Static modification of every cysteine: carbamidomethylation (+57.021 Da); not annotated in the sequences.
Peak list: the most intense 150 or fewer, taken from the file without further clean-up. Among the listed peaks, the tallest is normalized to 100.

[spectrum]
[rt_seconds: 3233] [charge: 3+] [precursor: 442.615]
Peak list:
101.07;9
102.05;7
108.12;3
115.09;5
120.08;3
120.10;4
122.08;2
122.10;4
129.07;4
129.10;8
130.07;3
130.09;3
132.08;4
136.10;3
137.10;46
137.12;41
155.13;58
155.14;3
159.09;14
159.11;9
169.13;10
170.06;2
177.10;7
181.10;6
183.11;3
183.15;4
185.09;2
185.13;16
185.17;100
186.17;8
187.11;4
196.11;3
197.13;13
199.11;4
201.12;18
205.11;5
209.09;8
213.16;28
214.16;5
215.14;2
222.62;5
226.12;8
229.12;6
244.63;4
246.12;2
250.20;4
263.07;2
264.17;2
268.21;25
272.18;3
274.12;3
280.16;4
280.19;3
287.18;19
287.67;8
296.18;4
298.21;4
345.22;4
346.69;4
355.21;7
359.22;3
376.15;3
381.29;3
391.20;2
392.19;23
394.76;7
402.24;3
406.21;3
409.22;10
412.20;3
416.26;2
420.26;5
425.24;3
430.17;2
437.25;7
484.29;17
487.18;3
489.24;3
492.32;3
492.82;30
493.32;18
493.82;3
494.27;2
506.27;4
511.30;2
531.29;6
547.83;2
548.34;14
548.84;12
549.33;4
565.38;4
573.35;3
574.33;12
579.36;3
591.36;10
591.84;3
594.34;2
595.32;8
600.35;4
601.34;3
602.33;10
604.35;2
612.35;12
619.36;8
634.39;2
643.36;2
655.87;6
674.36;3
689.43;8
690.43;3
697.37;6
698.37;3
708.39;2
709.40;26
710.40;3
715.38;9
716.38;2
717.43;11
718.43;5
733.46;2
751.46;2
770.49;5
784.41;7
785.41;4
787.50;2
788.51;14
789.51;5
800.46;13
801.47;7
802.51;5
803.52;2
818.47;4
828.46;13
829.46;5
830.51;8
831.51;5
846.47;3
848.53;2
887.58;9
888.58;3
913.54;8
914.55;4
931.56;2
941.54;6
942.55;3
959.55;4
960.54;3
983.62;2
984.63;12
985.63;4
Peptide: LVEPVGR[+10.0083]PSILK[+8.0142] 99%
Chemical formula: C48[13C]12H106N10[15N]6O16
Theoretical neutral mass: 1324.8197 Da
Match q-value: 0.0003
Taxon: Homo sapiens
Precursor neutral mass: 1324.823 Da
Order taken from the database: L1-V2, G6-R7, P8-S9
Marked peaks:
102.05  immonium E
137.12  y1-H2O+
155.13  y1+
185.17  a2+
186.17  a2+ isotope
213.16  b2+
214.16  b2+ isotope
250.20  y2-H2O+
268.21  y2+
381.29  y3+
394.76  y7++
420.26  int. PVGR[+10.0083]
425.24  int. VEPV
492.82  y9++
493.32  y9++ isotope
493.82  y9++ 2nd isotope
548.34  y10-H2O++
548.84  y10-H2O++ isotope
549.33  y10-H2O++ 2nd isotope
565.38  y5+
604.35  int. PVGR[+10.0083]PS
788.51  y7+
789.51  y7+ isotope
887.58  y8+
888.58  y8+ isotope
984.63  y9+
985.63  y9+ isotope

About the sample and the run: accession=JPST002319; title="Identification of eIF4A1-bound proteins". Source species: Homo sapiens. Experimental condition: strain: HEK293; material: cells; extract: streptavidin pulldown; silac mix: light naive cells vs heavy SBP-tagged eIF4A1-expressing cells. Digestion protease: trypsin. The mass spectrometer used for acquisition was Q Exactive.